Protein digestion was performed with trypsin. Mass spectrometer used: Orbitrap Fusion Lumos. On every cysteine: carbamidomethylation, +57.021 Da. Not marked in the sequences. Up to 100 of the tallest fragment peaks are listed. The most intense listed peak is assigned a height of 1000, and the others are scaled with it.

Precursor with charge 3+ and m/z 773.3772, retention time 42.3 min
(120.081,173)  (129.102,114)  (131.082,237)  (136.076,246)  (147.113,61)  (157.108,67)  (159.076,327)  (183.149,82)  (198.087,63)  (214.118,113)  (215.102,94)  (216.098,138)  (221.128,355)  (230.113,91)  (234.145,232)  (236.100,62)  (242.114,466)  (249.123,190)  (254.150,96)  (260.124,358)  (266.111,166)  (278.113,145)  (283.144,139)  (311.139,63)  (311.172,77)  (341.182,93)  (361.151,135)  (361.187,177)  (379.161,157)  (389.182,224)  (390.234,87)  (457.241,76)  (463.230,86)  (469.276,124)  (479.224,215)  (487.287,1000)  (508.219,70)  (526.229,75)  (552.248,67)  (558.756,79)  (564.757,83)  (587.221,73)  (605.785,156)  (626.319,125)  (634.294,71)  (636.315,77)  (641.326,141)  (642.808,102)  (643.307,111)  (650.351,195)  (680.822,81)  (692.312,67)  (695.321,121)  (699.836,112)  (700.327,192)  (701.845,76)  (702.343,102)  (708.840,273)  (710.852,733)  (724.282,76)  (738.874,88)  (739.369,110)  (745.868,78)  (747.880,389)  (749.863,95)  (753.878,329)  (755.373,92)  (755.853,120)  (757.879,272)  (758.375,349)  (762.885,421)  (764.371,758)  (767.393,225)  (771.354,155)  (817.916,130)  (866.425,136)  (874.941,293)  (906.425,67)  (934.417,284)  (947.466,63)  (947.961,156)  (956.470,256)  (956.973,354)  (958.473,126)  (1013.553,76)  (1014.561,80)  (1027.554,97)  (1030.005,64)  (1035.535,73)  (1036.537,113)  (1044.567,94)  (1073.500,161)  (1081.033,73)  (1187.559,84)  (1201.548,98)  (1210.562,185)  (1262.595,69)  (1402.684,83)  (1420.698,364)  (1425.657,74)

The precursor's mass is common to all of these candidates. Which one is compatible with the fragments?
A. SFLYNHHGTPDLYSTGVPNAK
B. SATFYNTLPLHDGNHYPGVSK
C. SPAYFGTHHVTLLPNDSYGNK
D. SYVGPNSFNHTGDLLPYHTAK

The answer is B. Matching b and y ions: 1 for A, 18 for B, 2 for C and 3 for D.

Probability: 99%
Marked peaks:
120.081	Imm-F
129.102	y1-H2O
131.082	a2
136.076	Imm-Y
147.113	y1
159.076	b2
198.087	NT-H2O internal
216.098	NT internal
221.128	TF-CO internal
234.145	y2
242.114	b3-H2O
249.123	TF internal
254.150	PGV internal
260.124	b3
278.113	YN internal
283.144	FY-CO internal
311.139	FY internal
341.182	PGVS internal
361.151	YNT-H2O internal
379.161	YNT internal
389.182	b4-H2O
390.234	y4
463.230	PLHD internal
469.276	y5-H2O
487.287	y5
526.229	TFYN internal
552.248	b5-H2O
605.785	y11^2
634.294	PLHDGN internal
650.351	y6
701.845	y13-H2O^2
702.343	y13-NH3^2
710.852	y13^2
767.393	y14^2
817.916	y15^2
866.425	y16-NH3^2
874.941	y16^2
947.466	y17-H2O^2
947.961	y17-NH3^2
956.470	y17^2
956.973	y17^2 13C
958.473	y9
1030.005	y18^2
1073.500	y10
1210.562	y11
1402.684	y13-H2O
1420.698	y13